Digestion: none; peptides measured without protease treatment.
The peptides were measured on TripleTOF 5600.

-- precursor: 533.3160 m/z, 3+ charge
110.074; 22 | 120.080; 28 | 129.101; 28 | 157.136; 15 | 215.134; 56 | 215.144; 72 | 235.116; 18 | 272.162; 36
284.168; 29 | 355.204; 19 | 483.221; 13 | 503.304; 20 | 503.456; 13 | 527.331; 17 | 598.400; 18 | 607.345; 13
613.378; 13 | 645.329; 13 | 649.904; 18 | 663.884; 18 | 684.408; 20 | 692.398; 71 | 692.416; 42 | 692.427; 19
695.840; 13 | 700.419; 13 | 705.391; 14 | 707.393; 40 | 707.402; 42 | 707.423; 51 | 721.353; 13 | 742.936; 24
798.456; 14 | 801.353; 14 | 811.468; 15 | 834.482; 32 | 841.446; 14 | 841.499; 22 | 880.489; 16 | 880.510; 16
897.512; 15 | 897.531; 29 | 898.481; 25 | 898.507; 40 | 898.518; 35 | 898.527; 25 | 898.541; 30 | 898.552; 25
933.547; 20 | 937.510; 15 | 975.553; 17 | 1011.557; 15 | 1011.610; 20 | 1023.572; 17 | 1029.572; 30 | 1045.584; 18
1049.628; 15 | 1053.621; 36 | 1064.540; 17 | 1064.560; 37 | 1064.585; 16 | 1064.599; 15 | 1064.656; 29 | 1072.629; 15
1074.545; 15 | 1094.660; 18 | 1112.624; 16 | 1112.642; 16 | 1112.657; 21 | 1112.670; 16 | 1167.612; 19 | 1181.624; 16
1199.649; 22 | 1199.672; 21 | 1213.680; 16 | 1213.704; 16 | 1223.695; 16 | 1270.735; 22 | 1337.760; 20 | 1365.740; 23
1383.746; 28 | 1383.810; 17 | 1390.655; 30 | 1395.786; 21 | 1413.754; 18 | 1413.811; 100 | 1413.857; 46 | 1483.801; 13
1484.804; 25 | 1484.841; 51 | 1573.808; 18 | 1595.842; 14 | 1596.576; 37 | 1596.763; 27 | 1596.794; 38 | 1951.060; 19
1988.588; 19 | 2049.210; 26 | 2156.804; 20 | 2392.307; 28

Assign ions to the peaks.
157.136 is a2+; 215.144 is y2+; 272.162 is b3+; 355.204 is b4-H2O+; 527.331 is precursor-H2O+++; 607.345 is b11++; 613.378 is y11++; 663.884 is b12++; 684.408 is b7-NH3+; 692.398 is b13++; 707.402 is y13++; 742.936 is y14++; 798.456 is y7+; 880.489 is y8-NH3+; 897.512 is y8+; 1094.660 is y10-H2O+; 1112.642 is y10+; 1213.680 is b11+; 1365.740 is b13-H2O+; 1383.810 is b13+; 1395.786 is y13-H2O+; 1413.811 is y13+; 1484.841 is y14+

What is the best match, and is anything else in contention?
LASTLSKVREQLGPV
Posterior probability: 0.99
Other contenders: -

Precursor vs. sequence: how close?
Since the calculated m/z is 533.3139, the error works out to +3.9 ppm.

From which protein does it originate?
Apolipoprotein A-I (APOA1, P15497, Bos taurus), residues 76 to 90.

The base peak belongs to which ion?
That peak, m/z 1413.811, is y13+: the last 13 residues (STLSKVREQLGPV), charge 1+.

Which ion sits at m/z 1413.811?
The identity of the m/z 1413.811 peak is y13+: the last 13 residues (STLSKVREQLGPV), charge 1+.